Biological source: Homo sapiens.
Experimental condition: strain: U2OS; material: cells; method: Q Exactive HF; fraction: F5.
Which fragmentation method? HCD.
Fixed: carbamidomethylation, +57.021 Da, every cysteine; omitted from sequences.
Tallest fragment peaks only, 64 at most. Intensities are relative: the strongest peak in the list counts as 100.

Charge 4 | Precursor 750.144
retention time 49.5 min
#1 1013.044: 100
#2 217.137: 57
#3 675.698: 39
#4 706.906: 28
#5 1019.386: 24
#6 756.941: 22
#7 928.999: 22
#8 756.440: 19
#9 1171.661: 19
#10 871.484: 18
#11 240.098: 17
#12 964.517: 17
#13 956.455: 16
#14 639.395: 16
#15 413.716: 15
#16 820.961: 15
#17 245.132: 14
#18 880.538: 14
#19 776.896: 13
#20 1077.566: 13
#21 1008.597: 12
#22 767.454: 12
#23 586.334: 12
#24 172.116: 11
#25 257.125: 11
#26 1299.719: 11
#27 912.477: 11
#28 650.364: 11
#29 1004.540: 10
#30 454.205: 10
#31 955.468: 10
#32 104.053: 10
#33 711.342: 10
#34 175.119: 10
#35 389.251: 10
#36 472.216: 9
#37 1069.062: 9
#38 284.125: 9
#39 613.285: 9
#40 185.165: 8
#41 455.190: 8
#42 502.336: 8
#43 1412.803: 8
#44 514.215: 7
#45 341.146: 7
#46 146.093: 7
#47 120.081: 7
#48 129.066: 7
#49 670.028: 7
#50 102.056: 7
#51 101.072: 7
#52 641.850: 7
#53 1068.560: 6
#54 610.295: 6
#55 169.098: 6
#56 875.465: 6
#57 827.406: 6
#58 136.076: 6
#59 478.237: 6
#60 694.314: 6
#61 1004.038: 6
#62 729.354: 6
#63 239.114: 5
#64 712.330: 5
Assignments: y1 (175.119); y3 (389.251); y4 (502.336); y5 (639.395); y6 (767.454); y7 (880.538); y8 (1008.597); y9 (1171.661); y9(2+) (586.334); y10 (1299.719); y10(2+) (650.364); y11 (1412.803); y11(2+) (706.906); y12(2+) (756.440); y13(2+) (820.961); y14(2+) (871.484); y15(2+) (928.999); y16(2+) (964.517); y17(2+) (1013.044); y17(3+) (675.698); y18(2+) (1077.566); y10-NH3(2+) (641.850); y17-H2O(2+) (1004.038); y17-NH3(2+) (1004.540); y18-H2O(2+) (1068.560); y18-NH3(2+) (1069.062); PA internal (169.098); MI-CO internal (217.137); MI internal (245.132); PAD internal (284.125); PADTE internal (514.215); PADTEV internal (613.285); imm Q (101.072); imm E (102.056); imm M (104.053); imm Y (136.076); y12(2+) iso1 (756.941)
ID: N[+0.9840]LDKMIKEPADTEVLQYQLQHLTLR (confidence 0.60) / NLDKMIKEPADTEVLQYQLQHLTLR via the M+1 peak (confidence 0.25)
A deamidated peptide is hard to tell from a heavier isotope of the unmodified one.
Neutral mass: 2996.547 Da